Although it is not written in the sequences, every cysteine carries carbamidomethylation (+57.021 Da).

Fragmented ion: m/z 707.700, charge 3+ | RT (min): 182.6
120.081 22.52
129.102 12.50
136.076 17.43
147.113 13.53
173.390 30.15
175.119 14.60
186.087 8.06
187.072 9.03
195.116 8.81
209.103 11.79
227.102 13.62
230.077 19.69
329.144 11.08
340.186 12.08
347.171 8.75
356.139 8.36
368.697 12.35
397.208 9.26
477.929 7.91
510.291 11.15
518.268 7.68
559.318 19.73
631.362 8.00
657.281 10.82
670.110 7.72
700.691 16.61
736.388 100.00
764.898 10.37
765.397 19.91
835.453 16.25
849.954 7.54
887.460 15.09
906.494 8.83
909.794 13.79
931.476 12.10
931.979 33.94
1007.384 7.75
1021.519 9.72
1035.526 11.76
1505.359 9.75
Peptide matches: {"IGFAAVAGEAVNDAVPELYSK": 0.90}
Modified residues: none | Theoretical neutral mass: 2120.0790 Da | Backbone bonds with an ion: 9 of 20 | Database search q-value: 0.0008 | Order not shown by the fragments: I1-V6, A7-A10, V11-N12, P16-E17, Y19-S20
Annotation: y1 at 147.11 | y3 at 397.21 | y4 at 510.29 | y6 at 736.39 | y6^2 at 368.70 | y7 at 835.45 | y8 at 906.49 | y9 at 1021.52 | b6 at 559.32 | b10 at 887.46 | y1-18 at 129.10 | internal-GE at 187.07 | internal-PE at 227.10 | internal-ND at 230.08 | internal-VND at 329.14 | internal-PEL at 340.19 | internal-GFAA at 347.17 | imm F at 120.08 | imm Y at 136.08

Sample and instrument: Label-free metaproteomics of stool microbes from healthy volunteers and ulcerative colitis patients, run in parallel with 16S rRNA sequencing, to find proteins differing between the groups. A subset of samples was also enriched with a biotinylated fluorophosphonate probe to profile active serine hydrolases. Enzyme: trypsin. How were the spectra acquired? On Orbitrap Fusion, using HCD.